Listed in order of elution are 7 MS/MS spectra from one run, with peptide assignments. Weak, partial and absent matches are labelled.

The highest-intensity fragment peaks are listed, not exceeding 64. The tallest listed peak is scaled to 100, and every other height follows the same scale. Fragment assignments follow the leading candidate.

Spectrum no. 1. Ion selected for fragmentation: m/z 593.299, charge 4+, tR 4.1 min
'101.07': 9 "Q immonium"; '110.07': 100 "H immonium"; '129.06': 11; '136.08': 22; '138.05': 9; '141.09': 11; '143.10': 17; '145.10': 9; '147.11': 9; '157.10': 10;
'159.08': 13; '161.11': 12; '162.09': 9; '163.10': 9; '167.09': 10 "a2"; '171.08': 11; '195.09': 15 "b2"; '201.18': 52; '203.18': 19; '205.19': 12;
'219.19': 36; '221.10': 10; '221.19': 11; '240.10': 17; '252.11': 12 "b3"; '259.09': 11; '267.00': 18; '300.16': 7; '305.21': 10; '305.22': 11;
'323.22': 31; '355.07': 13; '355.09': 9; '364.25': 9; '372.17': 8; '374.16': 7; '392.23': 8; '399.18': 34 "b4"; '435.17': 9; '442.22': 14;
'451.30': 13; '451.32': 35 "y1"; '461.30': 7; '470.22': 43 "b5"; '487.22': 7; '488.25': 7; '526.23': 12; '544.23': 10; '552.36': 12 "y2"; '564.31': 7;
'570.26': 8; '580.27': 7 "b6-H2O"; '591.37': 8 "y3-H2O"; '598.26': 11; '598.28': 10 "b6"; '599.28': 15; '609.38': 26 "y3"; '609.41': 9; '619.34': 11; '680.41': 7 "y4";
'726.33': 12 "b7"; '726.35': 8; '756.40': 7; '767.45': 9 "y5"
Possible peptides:
  HGGFAQQQSTGSTGASTSAGTK(itraq8) (prob. 90%)
Modifications: an iTRAQ 8-plex tag on K22
Formula: C90[13C]7H156N31[15N]O37
Calculated mass: 2369.1514 Da
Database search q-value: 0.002
Source protein: Mitochondrial import receptor subunit TOM20 (Ahy_B10g106081, A0A444X9R9)
Position in protein: 143-164

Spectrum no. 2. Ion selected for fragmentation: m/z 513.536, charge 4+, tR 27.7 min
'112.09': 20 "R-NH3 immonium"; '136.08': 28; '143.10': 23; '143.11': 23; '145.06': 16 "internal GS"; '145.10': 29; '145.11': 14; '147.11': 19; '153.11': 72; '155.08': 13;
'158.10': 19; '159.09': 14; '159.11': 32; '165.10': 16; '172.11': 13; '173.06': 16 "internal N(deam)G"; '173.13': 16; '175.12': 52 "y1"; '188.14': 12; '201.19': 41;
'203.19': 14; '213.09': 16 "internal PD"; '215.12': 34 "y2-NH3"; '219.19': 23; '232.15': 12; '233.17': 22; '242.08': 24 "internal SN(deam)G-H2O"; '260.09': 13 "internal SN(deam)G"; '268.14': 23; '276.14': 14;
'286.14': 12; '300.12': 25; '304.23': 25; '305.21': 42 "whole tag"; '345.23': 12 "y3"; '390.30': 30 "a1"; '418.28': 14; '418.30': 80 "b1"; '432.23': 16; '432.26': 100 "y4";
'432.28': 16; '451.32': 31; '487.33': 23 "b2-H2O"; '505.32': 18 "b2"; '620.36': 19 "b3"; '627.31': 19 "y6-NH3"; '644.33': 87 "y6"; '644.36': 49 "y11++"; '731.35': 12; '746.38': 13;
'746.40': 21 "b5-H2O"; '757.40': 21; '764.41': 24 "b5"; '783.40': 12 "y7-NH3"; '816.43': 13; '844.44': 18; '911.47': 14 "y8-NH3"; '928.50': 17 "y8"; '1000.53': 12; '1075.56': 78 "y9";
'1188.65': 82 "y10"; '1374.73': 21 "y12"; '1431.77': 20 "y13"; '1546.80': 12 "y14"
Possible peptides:
  (itraq8)-LSN(deam)GSVLFQRPDSLGR (prob. 98%)
Modifications: an iTRAQ 8-plex tag on the N-terminus and deamidation on N3
Formula: C82[13C]7H147N26[15N]O28
Calculated mass: 2050.1114 Da
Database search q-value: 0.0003

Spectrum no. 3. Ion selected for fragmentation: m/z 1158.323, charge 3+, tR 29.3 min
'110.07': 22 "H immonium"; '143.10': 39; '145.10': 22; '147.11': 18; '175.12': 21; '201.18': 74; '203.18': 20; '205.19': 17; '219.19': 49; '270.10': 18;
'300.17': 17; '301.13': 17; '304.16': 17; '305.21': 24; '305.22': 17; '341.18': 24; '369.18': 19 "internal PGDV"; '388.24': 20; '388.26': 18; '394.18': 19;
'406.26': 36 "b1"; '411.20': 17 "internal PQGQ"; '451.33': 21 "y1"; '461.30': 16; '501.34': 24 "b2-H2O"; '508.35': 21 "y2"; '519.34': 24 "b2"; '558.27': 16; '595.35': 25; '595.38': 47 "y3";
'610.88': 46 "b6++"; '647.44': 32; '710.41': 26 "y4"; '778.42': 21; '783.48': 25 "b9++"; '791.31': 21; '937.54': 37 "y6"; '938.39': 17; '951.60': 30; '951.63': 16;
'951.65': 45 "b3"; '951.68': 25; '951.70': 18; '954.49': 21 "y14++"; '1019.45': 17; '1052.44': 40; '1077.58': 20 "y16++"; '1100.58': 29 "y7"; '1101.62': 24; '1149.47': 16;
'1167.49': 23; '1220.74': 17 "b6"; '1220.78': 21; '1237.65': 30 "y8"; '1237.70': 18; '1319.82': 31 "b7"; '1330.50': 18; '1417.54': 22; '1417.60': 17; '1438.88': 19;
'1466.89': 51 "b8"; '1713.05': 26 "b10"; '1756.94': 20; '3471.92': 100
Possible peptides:
  (itraq8)-TLK(itraq8)PGDVFVFPQGQLHYQVN(deam)SGK(itraq8) (prob. 99%)
Modifications: an iTRAQ 8-plex tag on the N-terminus, an iTRAQ 8-plex tag on K3, deamidation on N20 and an iTRAQ 8-plex tag on K23
Formula: C139[13C]21H250N39[15N]3O43
Calculated mass: 3471.9283 Da
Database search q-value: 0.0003
Source protein: Germin-like protein (Ahy_A09g045604, A0A445BMQ6)
Position in protein: 137-159

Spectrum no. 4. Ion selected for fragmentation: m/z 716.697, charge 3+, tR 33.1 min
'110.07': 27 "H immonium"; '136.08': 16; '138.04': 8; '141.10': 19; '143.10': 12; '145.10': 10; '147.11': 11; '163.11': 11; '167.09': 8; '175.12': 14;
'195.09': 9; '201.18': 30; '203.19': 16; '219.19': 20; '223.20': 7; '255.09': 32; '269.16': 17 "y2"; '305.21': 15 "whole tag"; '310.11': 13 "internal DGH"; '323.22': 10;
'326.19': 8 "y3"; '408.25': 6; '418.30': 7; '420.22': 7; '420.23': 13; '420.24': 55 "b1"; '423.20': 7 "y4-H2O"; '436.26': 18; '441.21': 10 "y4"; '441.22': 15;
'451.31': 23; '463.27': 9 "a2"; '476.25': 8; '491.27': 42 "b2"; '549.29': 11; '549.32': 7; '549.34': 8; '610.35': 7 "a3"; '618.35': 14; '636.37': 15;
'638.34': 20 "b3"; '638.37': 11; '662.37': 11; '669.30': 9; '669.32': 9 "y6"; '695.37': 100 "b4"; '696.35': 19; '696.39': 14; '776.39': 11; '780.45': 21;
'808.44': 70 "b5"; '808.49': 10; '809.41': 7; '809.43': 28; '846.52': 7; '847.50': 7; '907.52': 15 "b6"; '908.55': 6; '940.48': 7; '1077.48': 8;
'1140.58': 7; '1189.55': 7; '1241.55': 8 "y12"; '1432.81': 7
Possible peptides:
  (itraq8)-DAFGLVSN(deam)GANQDIDGHL (prob. 55%)
  (itraq8)-DAFGLVSNGANQDIDGHL with an M+1 precursor (prob. 25%)
  (itraq8)-DAFGLVSNGAN(deam)QDIDGHL (prob. 5%)
  anything else (prob. 15%)
The 1 Da shift has two readings: isotope or deamidation.
Source protein: non-specific serine/threonine protein kinase (Ahy_A03g012312, A0A445DT14)
Position in protein: 484-501

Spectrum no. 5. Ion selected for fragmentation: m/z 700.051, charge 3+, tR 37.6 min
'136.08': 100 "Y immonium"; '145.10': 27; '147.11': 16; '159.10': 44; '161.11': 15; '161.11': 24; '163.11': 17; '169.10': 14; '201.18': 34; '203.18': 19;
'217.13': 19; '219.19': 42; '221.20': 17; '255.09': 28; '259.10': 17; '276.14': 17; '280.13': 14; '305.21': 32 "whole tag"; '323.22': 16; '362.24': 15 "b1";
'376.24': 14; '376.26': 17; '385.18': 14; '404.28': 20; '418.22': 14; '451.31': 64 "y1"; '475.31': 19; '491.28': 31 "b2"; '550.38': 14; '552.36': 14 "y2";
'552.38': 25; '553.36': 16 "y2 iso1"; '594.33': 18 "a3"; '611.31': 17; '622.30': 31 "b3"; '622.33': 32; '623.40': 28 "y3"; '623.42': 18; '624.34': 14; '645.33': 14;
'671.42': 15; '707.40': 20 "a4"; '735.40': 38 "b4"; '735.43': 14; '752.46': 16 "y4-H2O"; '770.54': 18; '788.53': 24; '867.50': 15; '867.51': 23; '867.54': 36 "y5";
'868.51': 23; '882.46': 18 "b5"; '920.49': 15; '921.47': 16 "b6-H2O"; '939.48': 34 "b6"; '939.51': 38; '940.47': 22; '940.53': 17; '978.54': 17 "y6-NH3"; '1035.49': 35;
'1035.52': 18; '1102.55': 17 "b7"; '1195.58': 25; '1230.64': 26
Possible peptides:
  (itraq8)-GEMLFGYQPFATK(itraq8) with an M+1 precursor (prob. 70%)
  (itraq8)-GEMIFGYQPFATK(itraq8) with an M+1 precursor (prob. 25%)
Mass alone cannot separate the I and L versions.

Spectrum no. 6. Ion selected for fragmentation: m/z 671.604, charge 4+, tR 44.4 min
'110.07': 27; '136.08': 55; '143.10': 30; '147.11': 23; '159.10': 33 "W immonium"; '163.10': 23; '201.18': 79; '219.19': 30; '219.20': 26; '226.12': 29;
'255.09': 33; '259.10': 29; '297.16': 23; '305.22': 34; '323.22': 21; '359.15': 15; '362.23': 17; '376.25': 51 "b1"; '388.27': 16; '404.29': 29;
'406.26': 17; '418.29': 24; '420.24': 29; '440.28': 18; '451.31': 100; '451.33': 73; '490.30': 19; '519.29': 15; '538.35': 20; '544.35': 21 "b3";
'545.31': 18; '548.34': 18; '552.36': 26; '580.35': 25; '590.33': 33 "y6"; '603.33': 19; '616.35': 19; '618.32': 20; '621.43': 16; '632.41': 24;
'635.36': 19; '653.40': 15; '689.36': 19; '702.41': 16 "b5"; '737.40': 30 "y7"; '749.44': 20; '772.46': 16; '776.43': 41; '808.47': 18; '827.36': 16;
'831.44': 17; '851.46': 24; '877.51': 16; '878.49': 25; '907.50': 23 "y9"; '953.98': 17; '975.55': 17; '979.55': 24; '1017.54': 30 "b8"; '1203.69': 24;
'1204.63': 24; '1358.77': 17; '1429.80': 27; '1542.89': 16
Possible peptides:
  (itraq8)-APAASGEEWQFPQAVAFSASGIR with an M+2 precursor (prob. 60%)
  (itraq8)-APAASGEEWQFPQ(deam)AVAFSASGIR with an M+1 precursor (prob. 5%)
  anything else (prob. 35%)
The 1 Da shift has two readings: isotope or deamidation.

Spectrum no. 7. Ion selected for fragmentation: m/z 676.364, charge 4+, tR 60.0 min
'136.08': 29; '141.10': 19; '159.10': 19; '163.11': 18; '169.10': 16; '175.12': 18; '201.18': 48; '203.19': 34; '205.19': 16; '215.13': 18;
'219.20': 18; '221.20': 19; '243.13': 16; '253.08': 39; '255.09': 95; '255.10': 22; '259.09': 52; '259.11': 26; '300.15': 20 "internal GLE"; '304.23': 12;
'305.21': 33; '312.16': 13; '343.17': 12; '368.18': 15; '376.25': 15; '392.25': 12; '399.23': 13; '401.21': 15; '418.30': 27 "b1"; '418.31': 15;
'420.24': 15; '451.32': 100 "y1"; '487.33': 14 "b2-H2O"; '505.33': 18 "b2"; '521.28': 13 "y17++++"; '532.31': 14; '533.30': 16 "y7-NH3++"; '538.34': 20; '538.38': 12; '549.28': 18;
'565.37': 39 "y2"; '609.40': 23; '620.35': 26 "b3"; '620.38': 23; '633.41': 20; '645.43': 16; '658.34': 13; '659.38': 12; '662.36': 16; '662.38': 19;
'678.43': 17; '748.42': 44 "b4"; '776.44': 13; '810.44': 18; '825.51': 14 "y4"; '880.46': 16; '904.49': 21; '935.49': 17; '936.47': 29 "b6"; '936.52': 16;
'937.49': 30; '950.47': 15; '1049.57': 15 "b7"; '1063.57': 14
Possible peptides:
  (itraq8)-LSN(deam)QMGLEAAVEAAADFLNK(itraq8) with an M+1 precursor (prob. 50%)
  anything else (prob. 50%)

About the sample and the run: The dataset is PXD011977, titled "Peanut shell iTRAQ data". Origin (species): Arachis hypogaea. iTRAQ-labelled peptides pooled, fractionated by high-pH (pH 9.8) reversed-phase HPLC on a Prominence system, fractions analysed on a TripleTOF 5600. The sample: run type: fraction series; material: shell; extract: high-pH reversed-phase peptide fraction; itraq channels: mixed treatment conditions. Cleavage enzyme: trypsin. Tandem mass spectra were obtained on TripleTOF 5600.